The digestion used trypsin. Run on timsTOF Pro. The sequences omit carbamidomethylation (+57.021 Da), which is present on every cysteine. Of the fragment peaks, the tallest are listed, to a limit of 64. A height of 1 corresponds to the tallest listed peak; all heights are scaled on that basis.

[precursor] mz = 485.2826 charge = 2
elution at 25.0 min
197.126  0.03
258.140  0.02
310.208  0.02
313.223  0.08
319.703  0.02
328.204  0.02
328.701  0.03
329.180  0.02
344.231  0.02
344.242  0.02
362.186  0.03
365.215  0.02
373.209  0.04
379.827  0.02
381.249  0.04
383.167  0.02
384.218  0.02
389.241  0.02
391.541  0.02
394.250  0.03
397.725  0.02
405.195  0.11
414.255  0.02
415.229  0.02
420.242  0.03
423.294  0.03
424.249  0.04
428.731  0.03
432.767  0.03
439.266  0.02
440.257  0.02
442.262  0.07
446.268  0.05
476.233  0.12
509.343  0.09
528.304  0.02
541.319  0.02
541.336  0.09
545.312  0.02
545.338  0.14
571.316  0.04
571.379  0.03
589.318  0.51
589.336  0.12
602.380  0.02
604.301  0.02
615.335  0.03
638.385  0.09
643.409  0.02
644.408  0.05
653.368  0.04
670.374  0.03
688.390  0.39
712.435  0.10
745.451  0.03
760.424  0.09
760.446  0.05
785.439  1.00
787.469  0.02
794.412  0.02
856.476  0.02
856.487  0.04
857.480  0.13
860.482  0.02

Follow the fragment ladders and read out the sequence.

Taking the precursor at m/z 485.2826 with its charge of 2+, we get a neutral mass of 968.551 Da.

Reading the y ions from the C-terminus, with water plus a proton (19.018) as the start:
y ion 405.195: +386.177 = an unresolved gap
y ion 476.233: +71.038 = A
y ion 589.318: +113.085 = L/I
y ion 688.390: +99.072 = V
y ion 785.439: +97.049 = P
y ion 856.476: +71.037 = A
MH+ minus the last y ion: 113.08 = L/I

Combined: LAPVLA[386.177 Da]. These steps give only the mass of each gap. L stands for leucine or isoleucine, which have the same mass.

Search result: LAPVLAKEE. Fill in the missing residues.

386.177 = KEE (calculated 386.180)
Whole peptide: calculated 968.554 Da, measured 968.551.

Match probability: 0.99
Assigned peaks:
m/z 197.126: internal PV
m/z 313.223: internal LAK
m/z 329.180: internal AKE
m/z 381.249: b4
m/z 384.218: y7-H2O(2+)
m/z 405.195: y3
m/z 442.262: internal LAKE
m/z 476.233: y4
m/z 509.343: internal PVLAK
m/z 589.318: y5
m/z 638.385: internal PVLAKE
m/z 670.374: y6-H2O
m/z 688.390: y6
m/z 785.439: y7
m/z 856.476: y8